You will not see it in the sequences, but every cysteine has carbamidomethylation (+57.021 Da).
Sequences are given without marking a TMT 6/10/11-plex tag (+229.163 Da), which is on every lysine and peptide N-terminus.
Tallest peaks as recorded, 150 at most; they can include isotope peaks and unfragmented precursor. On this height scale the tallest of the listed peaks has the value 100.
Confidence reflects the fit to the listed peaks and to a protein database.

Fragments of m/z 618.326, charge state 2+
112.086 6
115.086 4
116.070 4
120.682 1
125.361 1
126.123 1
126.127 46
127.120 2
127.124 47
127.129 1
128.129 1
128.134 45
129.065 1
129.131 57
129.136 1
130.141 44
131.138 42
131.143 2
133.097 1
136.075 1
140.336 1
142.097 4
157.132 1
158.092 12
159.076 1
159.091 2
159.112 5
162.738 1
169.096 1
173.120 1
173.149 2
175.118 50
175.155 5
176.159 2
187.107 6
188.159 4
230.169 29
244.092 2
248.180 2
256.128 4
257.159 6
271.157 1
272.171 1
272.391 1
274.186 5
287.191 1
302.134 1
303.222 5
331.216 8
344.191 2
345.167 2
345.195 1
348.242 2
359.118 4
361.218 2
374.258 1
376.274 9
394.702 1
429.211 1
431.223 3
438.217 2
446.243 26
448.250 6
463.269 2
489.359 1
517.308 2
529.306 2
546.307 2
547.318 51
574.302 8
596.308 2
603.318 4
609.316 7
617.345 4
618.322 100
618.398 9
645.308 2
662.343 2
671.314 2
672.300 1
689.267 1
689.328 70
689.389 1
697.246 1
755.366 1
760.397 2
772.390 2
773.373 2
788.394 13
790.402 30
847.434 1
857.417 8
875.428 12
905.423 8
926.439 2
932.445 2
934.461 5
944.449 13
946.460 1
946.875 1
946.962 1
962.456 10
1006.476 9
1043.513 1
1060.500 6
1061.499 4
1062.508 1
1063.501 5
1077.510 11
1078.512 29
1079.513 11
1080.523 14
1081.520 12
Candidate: TDQDVSSVR
Confidence: near certain, 99%
Explained intensity: 80%
Bonds covered: 8 of 8
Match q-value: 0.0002
Taxon: Chlamydomonas reinhardtii
Observed mass: 1234.637 Da
Order not shown by the fragments: none
Matched peaks:
y1+ +R	175.118
y2+ +V	274.186
y3+ +S	361.218
y4+ +S	448.250
y5+ +V	547.318
y6+ +D	662.343
y7+ +Q	790.402
y8+ +D	905.423
b1+ +T	331.216
b2+ +D	446.243
b3+ +Q	574.302
b4+ +D	689.328
b5+ +V	788.394
b6+ +S	875.428
b7+ +S	962.456
y1-NH3+	158.092
y2-NH3+	257.159
y3-NH3+	344.191
y4-NH3+	431.223
y5-H2O+	529.306
y7-H2O+	772.390
y7-NH3+	773.373
b4-H2O+	671.314
b4-NH3+	672.300
b6-H2O+	857.417
b7-H2O+	944.449
b8-H2O+	1043.513
a1+	303.222
a3+	546.307
a5+	760.397
a6+	847.434
a7+	934.461
prec-H2O++	609.316
prec++	618.322
internal VS-CO	159.112
internal VS-H2O	169.096
internal VS	187.107
internal DQ	244.092
internal DVS	302.134
internal DQD	359.118
R-NH3 immonium	112.086
intact tag	230.169
reporter	126.123
reporter	126.127
reporter	127.120
reporter	127.124
reporter	127.129
reporter	128.129
reporter	128.134
reporter	129.131
reporter	129.136
reporter	130.141
reporter	131.138
reporter	131.143

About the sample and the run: Source species: Chlamydomonas reinhardtii. Peptides were produced with trypsin as the protease. Peptide fragmentation: HCD.